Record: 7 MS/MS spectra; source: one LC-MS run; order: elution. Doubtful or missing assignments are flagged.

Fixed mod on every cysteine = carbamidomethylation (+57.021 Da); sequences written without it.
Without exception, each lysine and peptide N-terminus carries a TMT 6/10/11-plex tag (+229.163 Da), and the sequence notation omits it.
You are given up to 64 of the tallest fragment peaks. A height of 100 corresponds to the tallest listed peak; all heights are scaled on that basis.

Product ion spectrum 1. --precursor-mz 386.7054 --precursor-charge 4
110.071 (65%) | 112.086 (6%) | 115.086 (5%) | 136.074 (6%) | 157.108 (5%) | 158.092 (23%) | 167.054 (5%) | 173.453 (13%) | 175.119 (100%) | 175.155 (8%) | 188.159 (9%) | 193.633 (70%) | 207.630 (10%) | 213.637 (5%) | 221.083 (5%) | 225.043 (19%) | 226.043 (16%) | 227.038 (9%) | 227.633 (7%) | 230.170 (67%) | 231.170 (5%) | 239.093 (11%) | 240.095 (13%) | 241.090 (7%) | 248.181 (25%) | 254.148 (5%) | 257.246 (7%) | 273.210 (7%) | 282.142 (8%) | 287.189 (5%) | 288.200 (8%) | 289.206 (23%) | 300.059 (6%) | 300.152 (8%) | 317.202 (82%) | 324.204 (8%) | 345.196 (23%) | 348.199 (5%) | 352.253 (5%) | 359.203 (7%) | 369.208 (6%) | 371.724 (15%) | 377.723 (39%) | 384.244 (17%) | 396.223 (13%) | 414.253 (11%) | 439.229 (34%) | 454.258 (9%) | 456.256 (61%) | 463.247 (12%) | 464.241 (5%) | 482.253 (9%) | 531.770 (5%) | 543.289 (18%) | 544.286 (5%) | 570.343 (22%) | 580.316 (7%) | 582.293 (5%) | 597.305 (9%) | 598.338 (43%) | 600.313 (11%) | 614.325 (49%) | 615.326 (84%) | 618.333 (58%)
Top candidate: DHHYDKDR [low]
Fragment assignments: 110.071 = Imm-H, 112.086 = Imm-R-17, 136.074 = Imm-Y, 157.108 = y1-18, 158.092 = y1-17, 175.119 = y1, 230.170 = tag ion, 317.202 = a1, 324.204 = y3^2, 345.196 = b1, 454.258 = a2, 463.247 = y5^2, 464.241 = b2-18, 482.253 = b2, 531.770 = y6^2, 600.313 = y7^2

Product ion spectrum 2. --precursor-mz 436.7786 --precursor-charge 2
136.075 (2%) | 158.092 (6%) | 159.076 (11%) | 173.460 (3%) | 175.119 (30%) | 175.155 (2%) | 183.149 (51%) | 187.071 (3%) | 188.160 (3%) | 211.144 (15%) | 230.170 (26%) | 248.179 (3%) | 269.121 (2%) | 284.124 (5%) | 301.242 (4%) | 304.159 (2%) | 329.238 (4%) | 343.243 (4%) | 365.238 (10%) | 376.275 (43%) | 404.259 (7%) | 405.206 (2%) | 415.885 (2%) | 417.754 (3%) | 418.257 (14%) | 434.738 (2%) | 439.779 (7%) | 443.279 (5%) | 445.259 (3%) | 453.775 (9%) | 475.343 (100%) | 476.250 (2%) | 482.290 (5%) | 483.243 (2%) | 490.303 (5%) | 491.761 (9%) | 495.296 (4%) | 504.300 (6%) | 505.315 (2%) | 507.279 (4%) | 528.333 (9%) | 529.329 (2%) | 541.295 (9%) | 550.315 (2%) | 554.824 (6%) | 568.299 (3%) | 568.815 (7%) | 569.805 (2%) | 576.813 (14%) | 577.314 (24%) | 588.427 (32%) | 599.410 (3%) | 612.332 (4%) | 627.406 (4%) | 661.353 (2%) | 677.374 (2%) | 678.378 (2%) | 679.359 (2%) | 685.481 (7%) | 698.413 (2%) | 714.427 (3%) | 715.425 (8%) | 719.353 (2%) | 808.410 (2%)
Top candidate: ALGGVAR [very low]; GIAGVAR [very low]
Fragment assignments, assuming the first: 158.092 = y1-17, 175.119 = y1, 230.170 = tag ion, 528.333 = b4, 599.410 = a5, 627.406 = b5

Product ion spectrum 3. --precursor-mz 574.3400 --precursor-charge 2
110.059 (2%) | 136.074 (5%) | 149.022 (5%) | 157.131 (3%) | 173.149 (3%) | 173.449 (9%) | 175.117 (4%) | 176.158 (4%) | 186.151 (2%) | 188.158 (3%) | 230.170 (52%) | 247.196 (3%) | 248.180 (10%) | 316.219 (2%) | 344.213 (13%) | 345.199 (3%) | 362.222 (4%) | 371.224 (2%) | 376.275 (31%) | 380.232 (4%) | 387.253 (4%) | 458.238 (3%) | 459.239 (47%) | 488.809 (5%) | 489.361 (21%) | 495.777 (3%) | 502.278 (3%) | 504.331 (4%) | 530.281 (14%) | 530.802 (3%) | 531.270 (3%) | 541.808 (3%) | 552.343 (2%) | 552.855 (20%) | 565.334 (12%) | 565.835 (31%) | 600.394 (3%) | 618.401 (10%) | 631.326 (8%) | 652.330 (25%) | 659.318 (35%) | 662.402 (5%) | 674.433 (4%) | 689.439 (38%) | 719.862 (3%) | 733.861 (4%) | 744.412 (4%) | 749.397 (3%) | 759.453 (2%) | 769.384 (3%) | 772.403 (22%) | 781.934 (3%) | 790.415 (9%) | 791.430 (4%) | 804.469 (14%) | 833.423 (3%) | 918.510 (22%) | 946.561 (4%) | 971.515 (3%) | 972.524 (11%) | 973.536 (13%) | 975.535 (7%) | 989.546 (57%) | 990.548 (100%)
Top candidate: not identified

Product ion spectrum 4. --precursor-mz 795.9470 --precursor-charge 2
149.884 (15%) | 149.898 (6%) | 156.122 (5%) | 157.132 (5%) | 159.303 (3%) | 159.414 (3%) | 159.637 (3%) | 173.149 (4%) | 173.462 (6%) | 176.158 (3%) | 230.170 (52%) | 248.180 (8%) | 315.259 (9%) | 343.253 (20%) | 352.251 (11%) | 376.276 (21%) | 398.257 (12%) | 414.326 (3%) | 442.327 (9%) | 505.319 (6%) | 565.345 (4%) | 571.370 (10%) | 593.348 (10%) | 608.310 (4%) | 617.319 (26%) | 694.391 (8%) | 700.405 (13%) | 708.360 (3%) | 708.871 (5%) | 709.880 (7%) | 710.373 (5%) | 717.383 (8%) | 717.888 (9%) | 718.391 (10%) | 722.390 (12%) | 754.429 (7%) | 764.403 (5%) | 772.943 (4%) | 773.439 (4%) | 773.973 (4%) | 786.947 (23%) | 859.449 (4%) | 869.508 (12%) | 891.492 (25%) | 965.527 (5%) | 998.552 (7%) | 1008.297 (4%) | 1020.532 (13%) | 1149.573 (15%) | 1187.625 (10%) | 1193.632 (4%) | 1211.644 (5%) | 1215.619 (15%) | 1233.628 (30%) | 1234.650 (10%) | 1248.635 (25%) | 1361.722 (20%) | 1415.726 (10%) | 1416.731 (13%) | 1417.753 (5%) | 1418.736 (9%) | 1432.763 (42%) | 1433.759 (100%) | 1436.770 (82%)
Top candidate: no peptide assigned

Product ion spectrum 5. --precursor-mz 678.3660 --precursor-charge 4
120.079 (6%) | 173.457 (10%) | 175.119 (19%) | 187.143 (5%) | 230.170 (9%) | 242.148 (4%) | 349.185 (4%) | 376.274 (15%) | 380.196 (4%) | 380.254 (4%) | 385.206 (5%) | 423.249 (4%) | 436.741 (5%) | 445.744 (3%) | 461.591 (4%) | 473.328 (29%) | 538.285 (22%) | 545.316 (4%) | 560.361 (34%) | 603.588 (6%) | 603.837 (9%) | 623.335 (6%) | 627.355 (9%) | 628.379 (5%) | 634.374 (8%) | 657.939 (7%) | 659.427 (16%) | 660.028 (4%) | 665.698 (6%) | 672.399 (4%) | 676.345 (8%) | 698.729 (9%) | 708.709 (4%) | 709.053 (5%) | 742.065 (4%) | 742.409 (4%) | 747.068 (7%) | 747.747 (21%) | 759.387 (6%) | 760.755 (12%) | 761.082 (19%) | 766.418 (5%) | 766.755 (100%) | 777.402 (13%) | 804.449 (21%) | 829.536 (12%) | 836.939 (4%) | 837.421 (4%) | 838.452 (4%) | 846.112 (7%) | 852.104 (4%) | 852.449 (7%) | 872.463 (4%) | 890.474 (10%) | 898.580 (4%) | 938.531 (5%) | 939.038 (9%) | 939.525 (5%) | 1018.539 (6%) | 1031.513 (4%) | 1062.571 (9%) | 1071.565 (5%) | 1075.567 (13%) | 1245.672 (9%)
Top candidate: none found

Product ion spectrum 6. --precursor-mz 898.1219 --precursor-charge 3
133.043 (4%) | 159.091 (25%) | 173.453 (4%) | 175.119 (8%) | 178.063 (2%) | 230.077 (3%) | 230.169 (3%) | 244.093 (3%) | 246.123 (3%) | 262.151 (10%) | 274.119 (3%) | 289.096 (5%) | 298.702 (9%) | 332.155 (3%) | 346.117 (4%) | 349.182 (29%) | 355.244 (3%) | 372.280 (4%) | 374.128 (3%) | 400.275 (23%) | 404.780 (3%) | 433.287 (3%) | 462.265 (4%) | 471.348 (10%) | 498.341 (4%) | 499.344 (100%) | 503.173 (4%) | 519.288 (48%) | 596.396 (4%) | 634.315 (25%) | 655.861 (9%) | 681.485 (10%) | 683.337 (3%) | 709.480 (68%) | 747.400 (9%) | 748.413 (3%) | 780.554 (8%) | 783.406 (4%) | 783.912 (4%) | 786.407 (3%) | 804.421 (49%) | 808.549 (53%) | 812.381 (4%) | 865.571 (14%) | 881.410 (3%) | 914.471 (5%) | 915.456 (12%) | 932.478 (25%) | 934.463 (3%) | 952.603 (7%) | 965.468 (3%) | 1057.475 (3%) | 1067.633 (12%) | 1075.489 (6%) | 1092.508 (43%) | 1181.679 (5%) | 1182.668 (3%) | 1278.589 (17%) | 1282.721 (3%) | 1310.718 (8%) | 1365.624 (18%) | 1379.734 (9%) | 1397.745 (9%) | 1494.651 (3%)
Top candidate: not identified

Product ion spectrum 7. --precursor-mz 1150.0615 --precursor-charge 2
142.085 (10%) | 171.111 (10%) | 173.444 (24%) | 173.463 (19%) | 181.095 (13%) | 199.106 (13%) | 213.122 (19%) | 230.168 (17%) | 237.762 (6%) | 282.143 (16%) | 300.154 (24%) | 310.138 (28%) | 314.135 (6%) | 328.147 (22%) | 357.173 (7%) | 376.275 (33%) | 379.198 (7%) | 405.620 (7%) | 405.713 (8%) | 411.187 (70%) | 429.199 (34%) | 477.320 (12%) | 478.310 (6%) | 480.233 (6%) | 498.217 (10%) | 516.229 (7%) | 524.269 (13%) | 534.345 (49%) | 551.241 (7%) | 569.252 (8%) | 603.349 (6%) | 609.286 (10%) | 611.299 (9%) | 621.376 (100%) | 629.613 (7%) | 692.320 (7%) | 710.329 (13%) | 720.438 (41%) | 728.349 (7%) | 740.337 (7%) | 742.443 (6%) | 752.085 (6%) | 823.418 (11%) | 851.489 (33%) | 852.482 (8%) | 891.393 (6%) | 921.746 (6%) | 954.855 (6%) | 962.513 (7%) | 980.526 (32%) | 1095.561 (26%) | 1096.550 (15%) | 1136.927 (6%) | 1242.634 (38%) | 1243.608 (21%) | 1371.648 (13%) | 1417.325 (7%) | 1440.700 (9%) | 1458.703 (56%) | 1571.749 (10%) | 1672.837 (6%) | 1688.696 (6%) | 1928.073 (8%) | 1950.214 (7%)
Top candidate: unidentified

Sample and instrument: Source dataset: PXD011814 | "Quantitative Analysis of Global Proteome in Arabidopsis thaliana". Sample species: Arabidopsis thaliana. Conditions of this sample: material: seedling. Proteolysis: trypsin. Mass spectrometer Q Exactive, fragmentation HCD.